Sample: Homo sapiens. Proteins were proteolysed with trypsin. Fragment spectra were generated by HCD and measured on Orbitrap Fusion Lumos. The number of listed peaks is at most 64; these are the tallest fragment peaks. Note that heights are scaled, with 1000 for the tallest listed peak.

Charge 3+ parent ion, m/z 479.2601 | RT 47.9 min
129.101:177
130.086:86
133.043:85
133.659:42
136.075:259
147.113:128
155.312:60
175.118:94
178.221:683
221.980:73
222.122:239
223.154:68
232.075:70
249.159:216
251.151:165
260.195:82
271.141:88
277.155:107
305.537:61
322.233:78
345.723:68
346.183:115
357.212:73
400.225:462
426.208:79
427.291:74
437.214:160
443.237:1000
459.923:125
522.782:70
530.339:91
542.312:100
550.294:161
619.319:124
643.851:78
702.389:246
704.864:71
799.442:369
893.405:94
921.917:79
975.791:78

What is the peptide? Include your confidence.
HIADLSPGDK(+114.04)LR
Match confidence: near certain

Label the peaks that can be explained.
175.118 [y1], 223.154 [a2], 251.151 [b2], 400.225 [y6++], 437.214 [b4], 530.339 [y3], 550.294 [b5], 619.319 [b6-H2O], 702.389 [y5], 799.442 [y6]

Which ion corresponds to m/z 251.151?
m/z 251.151 is due to b2, that is, the first 2 residues (HI), charge 1+.

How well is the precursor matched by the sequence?
m/z calculated: 479.2599. Resulting error: +0.4 ppm.

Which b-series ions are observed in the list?
b2, b4 and b5.

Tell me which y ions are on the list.
y1, y3, y5 and y6.